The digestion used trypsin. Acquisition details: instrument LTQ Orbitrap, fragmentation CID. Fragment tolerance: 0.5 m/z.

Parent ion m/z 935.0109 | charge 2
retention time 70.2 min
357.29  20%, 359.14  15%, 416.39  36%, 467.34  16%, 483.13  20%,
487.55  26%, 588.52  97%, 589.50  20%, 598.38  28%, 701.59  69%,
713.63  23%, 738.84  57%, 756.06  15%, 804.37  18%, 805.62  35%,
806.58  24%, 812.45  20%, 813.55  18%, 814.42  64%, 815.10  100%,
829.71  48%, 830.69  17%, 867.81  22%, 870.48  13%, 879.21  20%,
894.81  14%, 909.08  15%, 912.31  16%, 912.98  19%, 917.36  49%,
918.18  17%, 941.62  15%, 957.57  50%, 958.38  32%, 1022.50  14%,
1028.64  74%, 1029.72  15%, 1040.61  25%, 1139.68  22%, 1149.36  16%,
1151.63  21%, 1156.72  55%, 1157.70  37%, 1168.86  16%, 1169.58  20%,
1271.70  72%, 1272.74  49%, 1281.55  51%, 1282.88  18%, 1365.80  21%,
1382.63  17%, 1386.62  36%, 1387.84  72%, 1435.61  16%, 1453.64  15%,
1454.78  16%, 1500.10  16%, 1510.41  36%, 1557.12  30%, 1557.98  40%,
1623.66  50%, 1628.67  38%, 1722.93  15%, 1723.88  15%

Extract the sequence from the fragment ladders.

Precursor at m/z 935.0109 and 2+, hence neutral mass 1868.007 Da.

y series (read from the C-terminus; start 19.018, water plus a proton):
y 359.14: +340.12 = a gap of unknown composition
y 416.39: +57.25 = G
y 487.55: +71.16 = A
y 588.52: +100.97 = T
y 701.59: +113.07 = L/I
y 829.71: +128.12 = K/Q
y 957.57: +127.86 = K/Q
y 1028.64: +71.07 = A
y 1156.72: +128.08 = K/Q
y 1271.70: +114.98 = D
y 1386.62: +114.92 = D
y 1557.12: +170.50 = tentatively A + V, or G + L/I, order unknown
Interval from the last y ion to the full peptide (MH+): 311.89 = possibly R + R

The b ions, taken from the N-terminus, build up from a proton (1.007):
b 483.13: +482.12 = a gap of unknown composition
b 598.38: +115.25 = D
b 713.63: +115.25 = D
b 912.31: +198.68 = tentatively A + K/Q, order unknown
b 1040.61: +128.30 = K/Q
b 1281.55: +240.94 = tentatively K/Q + L/I, order unknown
b 1382.63: +101.08 = T
b 1453.64: +71.01 = A
b 1623.66: +170.02 = tentatively A + V, or G + L/I, order unknown
b 1722.93: +99.27 = V
Gap between the last b ion and the whole peptide (MH+, less water): 128.07 = K/Q

The complement of y 359.14 lies 112.78 from b 1623.66: L/I

Result: <311.89><170.50>DD(K/Q)A(K/Q)(K/Q)LTAGLV(K/Q), incomplete where a mass is shown. L is written for L/I.

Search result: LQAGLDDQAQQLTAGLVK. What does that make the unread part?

LQA weighs 312.180, for the gap of 311.89.
GL weighs 170.106, for the gap of 170.50.
The peptide's calculated mass is 1868.000 Da.

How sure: 99%
Fragment annotation:
m/z 359.14: y(3)
m/z 416.39: y(4)
m/z 483.13: b(5)
m/z 487.55: y(5)
m/z 588.52: y(6)
m/z 589.50: y(6)+i
m/z 598.38: b(6)
m/z 701.59: y(7)
m/z 713.63: b(7)
m/z 812.45: y(8)-NH3
m/z 814.42: y(16)^2
m/z 829.71: y(8)
m/z 830.69: y(8)+i
m/z 912.31: b(9)
m/z 957.57: y(9)
m/z 958.38: y(9)+i
m/z 1022.50: b(10)-H2O
m/z 1028.64: y(10)
m/z 1029.72: y(10)+i
m/z 1040.61: b(10)
m/z 1139.68: y(11)-NH3
m/z 1151.63: b(11)-NH3
m/z 1156.72: y(11)
m/z 1157.70: y(11)+i
m/z 1271.70: y(12)
m/z 1272.74: y(12)+i
m/z 1281.55: b(12)
m/z 1365.80: b(13)-NH3
m/z 1382.63: b(13)
m/z 1386.62: y(13)
m/z 1435.61: b(14)-H2O
m/z 1453.64: b(14)
m/z 1454.78: b(14)+i
m/z 1557.12: y(15)
m/z 1623.66: b(16)
m/z 1722.93: b(17)
m/z 1723.88: b(17)+i